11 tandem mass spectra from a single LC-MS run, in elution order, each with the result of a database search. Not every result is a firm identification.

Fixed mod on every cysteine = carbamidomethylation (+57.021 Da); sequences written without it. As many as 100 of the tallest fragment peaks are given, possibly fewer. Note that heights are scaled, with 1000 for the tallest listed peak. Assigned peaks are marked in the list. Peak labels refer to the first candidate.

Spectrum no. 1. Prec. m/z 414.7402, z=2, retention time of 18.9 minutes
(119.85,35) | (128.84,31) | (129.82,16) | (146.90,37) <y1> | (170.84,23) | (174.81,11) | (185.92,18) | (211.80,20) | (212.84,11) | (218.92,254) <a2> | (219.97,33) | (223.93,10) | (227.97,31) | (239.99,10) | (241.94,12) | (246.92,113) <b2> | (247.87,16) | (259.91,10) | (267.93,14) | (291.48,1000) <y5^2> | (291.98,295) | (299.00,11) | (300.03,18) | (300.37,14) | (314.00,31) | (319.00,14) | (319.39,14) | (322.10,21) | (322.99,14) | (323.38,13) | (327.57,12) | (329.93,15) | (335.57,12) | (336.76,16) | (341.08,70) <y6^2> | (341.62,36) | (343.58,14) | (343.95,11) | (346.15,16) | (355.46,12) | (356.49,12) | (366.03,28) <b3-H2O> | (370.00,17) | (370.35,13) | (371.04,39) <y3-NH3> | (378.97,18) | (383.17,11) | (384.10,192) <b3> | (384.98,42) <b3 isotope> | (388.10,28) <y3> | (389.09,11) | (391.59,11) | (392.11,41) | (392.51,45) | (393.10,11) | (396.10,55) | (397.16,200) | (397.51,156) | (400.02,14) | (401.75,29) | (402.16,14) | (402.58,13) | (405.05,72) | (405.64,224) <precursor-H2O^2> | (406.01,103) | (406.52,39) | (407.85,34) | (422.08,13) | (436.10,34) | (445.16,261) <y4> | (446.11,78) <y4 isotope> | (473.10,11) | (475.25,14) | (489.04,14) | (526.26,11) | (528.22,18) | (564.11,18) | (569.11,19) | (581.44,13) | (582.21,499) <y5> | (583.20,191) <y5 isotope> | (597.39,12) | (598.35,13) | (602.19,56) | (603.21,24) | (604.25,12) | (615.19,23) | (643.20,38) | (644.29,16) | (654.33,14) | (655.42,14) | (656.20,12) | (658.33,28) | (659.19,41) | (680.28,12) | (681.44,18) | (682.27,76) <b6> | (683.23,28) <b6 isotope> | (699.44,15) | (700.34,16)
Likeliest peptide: FVHGQIK
Match confidence: 85%
Also possible: another sequence or form 15%

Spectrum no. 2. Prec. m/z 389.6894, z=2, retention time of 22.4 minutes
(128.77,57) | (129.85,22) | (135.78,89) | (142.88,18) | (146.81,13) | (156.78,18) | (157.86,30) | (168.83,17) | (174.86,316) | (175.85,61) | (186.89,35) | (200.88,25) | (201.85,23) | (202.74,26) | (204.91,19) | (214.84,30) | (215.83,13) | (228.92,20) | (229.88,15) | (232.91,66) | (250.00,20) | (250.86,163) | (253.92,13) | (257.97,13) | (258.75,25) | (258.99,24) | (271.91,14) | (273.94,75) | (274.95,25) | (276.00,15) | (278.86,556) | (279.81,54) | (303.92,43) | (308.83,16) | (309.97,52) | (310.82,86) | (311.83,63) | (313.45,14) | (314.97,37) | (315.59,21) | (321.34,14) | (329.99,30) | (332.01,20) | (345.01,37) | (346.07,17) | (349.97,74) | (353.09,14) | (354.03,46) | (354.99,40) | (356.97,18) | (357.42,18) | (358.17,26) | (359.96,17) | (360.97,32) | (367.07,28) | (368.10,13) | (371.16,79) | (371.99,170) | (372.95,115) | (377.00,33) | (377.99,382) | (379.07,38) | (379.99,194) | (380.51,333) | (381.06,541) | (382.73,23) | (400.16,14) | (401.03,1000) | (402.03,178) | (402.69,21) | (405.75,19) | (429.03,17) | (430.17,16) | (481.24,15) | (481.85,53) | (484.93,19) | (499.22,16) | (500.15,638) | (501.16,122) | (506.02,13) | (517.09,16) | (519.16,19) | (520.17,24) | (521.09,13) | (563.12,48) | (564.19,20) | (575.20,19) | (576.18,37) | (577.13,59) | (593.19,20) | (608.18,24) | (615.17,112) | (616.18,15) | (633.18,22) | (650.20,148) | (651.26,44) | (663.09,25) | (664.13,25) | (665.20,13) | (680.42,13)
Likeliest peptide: not identified

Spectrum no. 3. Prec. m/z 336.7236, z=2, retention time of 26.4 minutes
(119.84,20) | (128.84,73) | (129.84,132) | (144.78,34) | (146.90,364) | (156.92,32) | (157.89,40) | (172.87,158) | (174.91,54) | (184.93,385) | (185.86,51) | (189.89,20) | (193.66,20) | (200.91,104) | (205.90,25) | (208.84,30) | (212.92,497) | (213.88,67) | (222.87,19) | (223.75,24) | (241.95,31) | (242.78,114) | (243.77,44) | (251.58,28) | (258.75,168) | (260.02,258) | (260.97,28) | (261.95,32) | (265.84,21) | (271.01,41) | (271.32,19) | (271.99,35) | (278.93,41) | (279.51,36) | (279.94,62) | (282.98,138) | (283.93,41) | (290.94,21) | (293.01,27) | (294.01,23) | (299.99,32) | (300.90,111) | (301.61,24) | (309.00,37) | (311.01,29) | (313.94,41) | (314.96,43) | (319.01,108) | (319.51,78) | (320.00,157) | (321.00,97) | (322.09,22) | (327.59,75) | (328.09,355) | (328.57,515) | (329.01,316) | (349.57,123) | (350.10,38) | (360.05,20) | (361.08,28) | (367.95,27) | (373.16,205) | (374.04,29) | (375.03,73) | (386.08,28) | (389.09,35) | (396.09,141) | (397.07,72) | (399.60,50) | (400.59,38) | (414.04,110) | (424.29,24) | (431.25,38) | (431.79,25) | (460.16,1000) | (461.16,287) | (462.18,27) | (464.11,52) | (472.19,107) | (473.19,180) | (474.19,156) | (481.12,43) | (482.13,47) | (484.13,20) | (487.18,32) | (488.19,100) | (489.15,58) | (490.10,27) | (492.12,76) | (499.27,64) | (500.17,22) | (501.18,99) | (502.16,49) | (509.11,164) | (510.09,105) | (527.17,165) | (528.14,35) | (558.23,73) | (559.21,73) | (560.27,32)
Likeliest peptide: unassigned

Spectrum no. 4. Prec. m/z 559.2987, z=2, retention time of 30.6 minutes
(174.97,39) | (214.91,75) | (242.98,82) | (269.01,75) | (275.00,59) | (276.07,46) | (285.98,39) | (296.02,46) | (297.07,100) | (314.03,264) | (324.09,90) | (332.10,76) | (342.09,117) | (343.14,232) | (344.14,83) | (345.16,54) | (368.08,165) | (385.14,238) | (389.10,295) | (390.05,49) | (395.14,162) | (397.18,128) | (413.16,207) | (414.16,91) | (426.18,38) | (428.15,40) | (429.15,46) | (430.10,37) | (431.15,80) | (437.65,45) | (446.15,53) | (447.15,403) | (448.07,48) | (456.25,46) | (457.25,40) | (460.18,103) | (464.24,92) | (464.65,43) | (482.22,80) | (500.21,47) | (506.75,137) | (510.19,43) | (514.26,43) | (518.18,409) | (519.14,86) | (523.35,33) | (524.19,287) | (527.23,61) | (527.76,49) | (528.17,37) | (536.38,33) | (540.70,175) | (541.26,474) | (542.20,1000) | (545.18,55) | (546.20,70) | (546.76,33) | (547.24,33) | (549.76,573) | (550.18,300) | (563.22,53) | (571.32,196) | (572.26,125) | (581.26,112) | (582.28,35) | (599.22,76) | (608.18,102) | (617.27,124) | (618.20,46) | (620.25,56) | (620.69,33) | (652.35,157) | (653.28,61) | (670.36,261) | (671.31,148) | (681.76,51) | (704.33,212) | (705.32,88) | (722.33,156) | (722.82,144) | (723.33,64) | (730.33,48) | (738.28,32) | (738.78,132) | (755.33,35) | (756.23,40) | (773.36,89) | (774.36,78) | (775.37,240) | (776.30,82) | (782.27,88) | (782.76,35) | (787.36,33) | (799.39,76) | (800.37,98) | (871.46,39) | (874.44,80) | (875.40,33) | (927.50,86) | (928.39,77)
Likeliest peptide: no reliable match

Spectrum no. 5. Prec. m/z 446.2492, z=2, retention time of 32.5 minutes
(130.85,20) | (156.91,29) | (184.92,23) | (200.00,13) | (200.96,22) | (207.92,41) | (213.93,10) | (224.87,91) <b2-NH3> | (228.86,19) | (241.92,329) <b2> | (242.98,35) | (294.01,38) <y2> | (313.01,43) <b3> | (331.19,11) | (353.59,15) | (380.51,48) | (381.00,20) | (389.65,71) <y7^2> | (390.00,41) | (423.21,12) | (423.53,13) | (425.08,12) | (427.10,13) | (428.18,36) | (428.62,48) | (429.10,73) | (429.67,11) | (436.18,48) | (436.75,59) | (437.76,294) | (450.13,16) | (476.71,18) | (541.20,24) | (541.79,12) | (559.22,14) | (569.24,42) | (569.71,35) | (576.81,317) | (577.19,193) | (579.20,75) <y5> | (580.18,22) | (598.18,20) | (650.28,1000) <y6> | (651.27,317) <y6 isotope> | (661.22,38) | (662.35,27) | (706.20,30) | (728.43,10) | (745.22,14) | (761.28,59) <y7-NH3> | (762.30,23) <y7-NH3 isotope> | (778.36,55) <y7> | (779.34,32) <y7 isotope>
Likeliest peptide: LQAEGVFK
Match confidence: 90%

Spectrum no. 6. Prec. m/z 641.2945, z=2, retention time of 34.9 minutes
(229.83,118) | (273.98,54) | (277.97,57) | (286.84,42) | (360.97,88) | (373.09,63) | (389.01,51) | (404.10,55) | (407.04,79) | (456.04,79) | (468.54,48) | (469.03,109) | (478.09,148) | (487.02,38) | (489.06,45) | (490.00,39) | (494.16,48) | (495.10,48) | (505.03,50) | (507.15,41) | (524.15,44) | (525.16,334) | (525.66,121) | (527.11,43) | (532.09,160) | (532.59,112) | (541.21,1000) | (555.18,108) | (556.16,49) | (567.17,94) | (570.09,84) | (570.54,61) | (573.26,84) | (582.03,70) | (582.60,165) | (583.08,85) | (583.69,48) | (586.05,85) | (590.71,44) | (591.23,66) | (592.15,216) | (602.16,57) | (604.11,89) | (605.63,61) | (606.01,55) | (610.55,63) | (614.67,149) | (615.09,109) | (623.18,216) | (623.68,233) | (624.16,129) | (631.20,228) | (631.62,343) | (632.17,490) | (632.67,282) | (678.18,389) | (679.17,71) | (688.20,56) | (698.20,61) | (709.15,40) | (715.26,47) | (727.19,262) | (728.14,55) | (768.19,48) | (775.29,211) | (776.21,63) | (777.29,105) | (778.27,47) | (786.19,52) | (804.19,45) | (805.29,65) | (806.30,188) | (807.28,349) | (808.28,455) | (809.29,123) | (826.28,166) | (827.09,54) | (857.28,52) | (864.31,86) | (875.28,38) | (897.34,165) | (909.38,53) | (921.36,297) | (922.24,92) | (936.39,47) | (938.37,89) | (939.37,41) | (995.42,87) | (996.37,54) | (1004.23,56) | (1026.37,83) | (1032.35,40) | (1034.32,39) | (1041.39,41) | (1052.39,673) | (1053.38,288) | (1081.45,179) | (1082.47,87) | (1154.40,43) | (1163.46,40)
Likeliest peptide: not identified

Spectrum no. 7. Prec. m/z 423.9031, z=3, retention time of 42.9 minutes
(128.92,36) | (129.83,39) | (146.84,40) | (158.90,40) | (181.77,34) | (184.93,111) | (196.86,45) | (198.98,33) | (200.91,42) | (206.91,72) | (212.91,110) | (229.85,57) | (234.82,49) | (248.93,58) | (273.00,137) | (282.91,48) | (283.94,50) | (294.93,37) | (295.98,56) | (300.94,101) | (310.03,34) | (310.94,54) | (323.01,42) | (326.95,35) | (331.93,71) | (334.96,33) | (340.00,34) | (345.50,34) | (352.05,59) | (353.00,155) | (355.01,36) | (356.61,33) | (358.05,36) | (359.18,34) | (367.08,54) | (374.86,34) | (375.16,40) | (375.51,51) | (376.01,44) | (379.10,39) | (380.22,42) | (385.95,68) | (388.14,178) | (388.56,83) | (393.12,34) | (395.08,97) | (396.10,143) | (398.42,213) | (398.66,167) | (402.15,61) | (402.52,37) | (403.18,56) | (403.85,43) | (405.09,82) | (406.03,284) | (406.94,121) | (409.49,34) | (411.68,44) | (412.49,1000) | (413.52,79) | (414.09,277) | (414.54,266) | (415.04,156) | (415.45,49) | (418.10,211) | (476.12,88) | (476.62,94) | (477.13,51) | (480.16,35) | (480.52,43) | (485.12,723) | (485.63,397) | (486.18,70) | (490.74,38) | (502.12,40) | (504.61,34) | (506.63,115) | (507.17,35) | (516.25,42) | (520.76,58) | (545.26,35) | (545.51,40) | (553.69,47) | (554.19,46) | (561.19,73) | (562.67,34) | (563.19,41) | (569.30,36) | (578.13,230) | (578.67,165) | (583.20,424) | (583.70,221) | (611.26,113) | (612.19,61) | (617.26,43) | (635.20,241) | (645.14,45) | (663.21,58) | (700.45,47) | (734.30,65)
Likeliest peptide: not identified

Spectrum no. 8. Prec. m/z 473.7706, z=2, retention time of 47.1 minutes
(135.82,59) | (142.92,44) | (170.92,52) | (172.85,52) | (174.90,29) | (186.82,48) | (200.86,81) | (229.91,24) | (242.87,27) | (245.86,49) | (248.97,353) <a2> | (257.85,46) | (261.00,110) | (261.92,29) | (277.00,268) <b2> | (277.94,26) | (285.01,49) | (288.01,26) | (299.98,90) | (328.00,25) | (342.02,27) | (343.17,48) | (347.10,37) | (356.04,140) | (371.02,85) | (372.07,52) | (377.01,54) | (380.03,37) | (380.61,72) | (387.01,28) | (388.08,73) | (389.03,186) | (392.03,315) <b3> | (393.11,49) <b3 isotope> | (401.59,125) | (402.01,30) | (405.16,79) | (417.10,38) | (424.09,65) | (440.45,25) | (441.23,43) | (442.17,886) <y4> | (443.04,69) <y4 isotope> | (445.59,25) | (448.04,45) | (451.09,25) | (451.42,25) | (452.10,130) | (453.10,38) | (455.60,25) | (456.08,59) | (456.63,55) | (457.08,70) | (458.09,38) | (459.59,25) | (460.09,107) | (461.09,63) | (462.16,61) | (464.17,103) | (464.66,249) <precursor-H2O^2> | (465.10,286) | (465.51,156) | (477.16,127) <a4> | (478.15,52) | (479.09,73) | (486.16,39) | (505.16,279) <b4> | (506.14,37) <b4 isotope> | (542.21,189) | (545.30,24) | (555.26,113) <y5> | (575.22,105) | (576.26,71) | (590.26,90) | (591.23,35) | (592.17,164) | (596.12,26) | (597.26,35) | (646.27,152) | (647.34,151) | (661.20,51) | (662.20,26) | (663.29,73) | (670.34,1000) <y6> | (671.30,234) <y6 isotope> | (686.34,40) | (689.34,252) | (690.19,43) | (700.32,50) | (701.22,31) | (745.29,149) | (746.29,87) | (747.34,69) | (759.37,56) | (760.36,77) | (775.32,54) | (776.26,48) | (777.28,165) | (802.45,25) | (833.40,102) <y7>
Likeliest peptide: IYDIPVAR
Match confidence: 85%
Also possible: another sequence or form 15%

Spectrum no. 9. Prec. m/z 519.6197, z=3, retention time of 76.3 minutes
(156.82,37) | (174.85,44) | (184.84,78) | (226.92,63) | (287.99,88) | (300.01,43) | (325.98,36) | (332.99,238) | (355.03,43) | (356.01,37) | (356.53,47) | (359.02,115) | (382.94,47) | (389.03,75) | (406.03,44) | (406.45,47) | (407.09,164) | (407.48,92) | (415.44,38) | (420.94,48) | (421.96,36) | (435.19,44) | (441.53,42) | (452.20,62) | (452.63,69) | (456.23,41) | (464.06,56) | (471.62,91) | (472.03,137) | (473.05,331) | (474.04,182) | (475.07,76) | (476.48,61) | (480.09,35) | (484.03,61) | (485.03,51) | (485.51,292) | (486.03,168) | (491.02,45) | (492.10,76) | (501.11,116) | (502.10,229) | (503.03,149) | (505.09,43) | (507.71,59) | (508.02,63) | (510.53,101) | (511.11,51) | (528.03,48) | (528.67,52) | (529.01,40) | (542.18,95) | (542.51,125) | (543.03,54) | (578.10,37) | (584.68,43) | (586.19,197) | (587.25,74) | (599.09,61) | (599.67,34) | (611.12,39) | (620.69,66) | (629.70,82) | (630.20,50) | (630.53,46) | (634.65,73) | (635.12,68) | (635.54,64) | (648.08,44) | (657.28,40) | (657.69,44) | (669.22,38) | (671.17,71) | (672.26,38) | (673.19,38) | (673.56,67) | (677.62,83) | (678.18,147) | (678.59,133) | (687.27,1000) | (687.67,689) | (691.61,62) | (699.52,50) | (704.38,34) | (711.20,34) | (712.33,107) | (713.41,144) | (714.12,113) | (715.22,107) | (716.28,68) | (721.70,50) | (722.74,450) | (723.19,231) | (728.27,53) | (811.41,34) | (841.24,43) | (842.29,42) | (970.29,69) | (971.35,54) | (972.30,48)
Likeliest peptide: no peptide assigned

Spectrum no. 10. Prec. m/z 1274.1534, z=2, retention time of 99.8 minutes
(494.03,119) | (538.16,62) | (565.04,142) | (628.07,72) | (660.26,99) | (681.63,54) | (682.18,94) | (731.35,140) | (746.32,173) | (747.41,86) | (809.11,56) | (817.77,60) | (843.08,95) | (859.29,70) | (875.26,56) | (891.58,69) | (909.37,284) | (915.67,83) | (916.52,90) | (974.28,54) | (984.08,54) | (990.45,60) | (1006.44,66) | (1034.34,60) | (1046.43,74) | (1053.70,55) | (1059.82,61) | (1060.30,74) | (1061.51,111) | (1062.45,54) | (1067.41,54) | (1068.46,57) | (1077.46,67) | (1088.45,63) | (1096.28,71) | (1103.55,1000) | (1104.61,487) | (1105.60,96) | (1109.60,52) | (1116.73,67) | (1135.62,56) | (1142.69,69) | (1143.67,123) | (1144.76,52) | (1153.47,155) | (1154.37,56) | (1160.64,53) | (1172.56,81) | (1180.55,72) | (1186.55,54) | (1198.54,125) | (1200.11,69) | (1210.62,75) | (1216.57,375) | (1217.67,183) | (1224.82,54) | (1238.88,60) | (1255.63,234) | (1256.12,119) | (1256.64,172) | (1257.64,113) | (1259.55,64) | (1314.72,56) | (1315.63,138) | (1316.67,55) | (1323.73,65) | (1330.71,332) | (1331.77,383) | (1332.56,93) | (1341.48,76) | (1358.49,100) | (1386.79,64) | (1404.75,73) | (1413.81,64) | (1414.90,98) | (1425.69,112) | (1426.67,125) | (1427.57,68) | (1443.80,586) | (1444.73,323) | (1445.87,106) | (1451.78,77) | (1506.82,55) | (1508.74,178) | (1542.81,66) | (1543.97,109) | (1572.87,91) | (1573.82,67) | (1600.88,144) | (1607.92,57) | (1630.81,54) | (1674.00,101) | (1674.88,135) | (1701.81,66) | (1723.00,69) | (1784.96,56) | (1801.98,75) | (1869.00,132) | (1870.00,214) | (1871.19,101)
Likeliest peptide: no reliable match

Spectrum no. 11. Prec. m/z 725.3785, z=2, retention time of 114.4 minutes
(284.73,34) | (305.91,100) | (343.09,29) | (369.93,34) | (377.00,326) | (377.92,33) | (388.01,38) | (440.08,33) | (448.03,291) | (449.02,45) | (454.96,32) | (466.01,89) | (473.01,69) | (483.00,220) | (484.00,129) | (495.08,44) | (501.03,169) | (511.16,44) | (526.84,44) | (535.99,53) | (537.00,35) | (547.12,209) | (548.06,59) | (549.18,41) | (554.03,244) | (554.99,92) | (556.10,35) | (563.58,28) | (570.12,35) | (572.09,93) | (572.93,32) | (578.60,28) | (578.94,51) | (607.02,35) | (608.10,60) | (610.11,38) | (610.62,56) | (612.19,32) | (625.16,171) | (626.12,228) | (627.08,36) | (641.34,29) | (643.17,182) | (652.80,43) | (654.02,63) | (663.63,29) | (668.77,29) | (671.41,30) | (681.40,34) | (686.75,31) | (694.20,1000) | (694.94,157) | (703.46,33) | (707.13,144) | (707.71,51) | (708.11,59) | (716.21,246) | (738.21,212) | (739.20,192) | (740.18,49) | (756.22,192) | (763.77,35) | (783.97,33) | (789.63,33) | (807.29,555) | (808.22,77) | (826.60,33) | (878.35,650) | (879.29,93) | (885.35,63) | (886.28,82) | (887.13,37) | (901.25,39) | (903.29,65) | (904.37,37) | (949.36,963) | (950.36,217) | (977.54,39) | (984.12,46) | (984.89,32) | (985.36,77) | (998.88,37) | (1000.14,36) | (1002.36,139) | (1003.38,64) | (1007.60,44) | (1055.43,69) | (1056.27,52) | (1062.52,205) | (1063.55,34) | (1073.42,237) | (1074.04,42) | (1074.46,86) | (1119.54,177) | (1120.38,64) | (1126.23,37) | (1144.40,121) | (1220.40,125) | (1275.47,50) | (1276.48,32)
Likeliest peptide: not identified

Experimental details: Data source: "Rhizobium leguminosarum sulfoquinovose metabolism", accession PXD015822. Sampled organism(s): Rhizobium cf. leguminosarum. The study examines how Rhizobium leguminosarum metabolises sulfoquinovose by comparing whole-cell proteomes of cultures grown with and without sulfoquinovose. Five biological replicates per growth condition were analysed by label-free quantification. Whole-cell lysates in SDS buffer, acetone precipitation, urea/thiourea resuspension, TCEP reduction, chloroacetamide alkylation, overnight trypsin digestion, C18 StageTip cleanup; label-free DDA on LTQ Orbitrap Elite. Conditions of this sample: material: whole cell lysate; treatment: sulfoquinovose. The protease used was trypsin. Run on LTQ Orbitrap Elite, fragmented with CID. Low-resolution MS/MS; allow 0.5 m/z on fragment masses.